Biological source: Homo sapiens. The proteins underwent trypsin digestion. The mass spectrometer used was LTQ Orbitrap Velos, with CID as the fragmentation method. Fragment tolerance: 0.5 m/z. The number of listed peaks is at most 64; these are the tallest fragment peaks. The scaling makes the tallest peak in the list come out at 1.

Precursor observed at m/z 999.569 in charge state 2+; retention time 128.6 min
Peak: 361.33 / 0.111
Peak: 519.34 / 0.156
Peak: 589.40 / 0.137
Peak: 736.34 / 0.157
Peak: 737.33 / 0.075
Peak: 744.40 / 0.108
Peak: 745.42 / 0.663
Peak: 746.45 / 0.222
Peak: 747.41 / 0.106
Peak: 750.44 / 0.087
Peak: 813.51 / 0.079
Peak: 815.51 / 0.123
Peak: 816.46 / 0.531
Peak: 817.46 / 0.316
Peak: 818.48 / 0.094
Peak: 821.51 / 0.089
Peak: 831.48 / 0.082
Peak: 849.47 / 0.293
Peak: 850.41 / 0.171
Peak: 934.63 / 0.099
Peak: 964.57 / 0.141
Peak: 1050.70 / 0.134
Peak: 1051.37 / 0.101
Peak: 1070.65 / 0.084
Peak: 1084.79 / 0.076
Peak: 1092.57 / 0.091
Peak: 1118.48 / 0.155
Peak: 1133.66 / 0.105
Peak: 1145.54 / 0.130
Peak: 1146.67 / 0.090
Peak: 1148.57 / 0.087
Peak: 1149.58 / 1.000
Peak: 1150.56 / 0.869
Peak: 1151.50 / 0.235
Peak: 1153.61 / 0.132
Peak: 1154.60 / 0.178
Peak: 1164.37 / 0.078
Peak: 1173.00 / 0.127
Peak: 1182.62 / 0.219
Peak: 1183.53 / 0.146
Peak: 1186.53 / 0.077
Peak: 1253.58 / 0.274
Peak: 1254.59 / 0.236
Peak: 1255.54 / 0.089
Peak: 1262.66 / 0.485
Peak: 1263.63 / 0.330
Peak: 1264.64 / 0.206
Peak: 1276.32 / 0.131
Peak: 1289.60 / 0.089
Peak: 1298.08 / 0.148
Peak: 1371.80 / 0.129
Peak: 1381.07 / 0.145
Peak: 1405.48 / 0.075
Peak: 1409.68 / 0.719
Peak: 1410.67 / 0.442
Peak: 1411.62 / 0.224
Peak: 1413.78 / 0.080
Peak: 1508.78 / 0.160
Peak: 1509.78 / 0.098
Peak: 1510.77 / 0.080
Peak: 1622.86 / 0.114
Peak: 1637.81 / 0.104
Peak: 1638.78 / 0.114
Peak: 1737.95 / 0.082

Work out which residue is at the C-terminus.
The residue is lysine (K).

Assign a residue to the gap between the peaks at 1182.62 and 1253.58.
With a residue mass of 71.04, alanine (A) matches the gap of 70.96.

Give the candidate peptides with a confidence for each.
1) K[Label:2H(4)]EDLVFIFWAPESAPLK[Label:2H(4)]: almost certain, 99%

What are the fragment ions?
y10 (1149.58), y10 M+1 (1150.56), y12 (1409.68), y7 (745.42), y8 (816.46), y11 (1262.66), y12 M+1 (1410.67), y11 M+1 (1263.63), y8 M+1 (817.46), b7 (849.47), b10 (1253.58), b10 M+1 (1254.59), y7 M+1 (746.45), b9 (1182.62), a9 (1154.60), b7 M+1 (850.41), y13 (1508.78), b6 (736.34), y5 (519.34), b9 M+1 (1183.53), b5 (589.40), b14 M+1 (1638.78), y3 (361.33), b14 (1637.81), y13 M+1 (1509.78), a7 (821.51), b7-H2O (831.48), b6 M+1 (737.33)

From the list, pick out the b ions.
b5, b6, b7, b9, b10 and b14.

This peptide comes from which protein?
Cofilin-1 (CFL1, P23528), residues 96 to 112; it is shared, with other genes numbering 1.

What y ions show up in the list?
y3, y5, y7, y8, y10, y11, y12 and y13.